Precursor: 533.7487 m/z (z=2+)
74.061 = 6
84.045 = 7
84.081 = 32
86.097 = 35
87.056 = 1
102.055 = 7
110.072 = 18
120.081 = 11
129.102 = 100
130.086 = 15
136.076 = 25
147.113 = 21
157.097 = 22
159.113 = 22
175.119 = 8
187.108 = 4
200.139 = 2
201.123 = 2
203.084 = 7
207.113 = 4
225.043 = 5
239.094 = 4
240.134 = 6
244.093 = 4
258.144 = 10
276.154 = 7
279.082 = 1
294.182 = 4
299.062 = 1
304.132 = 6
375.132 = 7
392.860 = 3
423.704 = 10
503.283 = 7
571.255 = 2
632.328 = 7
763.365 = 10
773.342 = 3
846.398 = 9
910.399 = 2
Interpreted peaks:
84.05,Imm-E-H2O
84.08,Imm-K-NH3
86.10,Imm-L/I
87.06,Imm-N
102.06,Imm-E
129.10,a2
130.09,y1-NH3
147.11,y1
157.10,b2
240.13,b3-CH4SO
244.09,internal EN
258.14,y2-H2O
276.15,y2
279.08,internal M[Oxidation]M
304.13,b3
375.13,internal MEN
503.28,y4
632.33,y5
763.37,y6
846.40,y7-CH4SO
910.40,y7
Likeliest peptide: GVM[Oxidation]MENIEK
P(correct): 0.99
Modifications: oxidation on M3; Molecular formula: C43H75N11O16S2; Calculated mass: 1065.4835 Da; Share of listed intensity explained: 69%; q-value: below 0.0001; Measured neutral mass: 1065.483 Da; Stretches of unproven order: G1-V2, N6-I7

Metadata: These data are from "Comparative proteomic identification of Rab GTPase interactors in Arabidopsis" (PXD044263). Organism: Arabidopsis thaliana. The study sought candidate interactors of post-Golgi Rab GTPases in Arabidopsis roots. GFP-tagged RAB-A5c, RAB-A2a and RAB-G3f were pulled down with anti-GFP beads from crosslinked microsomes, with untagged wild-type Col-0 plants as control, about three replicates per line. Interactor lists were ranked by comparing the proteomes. Conditions of this sample: strain: Col-0; material: roots; treatment: naphthyl acetic acid; dose: 5 µM; time: 3 days after treatment (17 days growth); medium: 0.3x Murashige and Skoog, 1% sucrose, liquid; extract: anti-GFP co-immunoprecipitation of crosslinked microsomes. Protein cleavage by trypsin. Acquired on Q Exactive.